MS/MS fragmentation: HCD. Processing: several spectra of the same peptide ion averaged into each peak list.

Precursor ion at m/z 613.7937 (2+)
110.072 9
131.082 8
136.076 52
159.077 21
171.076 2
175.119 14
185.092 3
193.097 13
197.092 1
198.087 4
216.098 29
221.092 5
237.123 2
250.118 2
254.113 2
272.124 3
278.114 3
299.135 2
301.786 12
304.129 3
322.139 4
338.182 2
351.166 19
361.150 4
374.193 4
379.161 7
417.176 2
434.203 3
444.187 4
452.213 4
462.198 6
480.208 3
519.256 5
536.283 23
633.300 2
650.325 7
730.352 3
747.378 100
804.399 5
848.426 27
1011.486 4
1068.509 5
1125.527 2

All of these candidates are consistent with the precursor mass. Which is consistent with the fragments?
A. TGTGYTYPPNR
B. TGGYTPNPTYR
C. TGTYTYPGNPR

Chosen: B (TGGYTPNPTYR). Matching the b and y ions to the spectrum gives 7 for A, 14 for B and 5 for C.

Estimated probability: 99%
Explained peaks: a2 at 131.082, immonium Y at 136.076, b2 at 159.077, y1 at 175.119, internal GY-CO at 193.097, b3-H2O at 198.087, b3 at 216.098, internal GY at 221.092, internal GGY at 278.114, internal GYT-H2O at 304.129, internal GYT at 322.139, y2 at 338.182, a4 at 351.166, b4-H2O at 361.150, y6++ at 374.193, b4 at 379.161, a5 at 452.213, b5-H2O at 462.198, b5 at 480.208, y4-NH3 at 519.256, y4 at 536.283, y5-NH3 at 633.300, y5 at 650.325, y6-NH3 at 730.352, y6 at 747.378, y7 at 848.426, y8 at 1011.486, y9 at 1068.509, y10 at 1125.527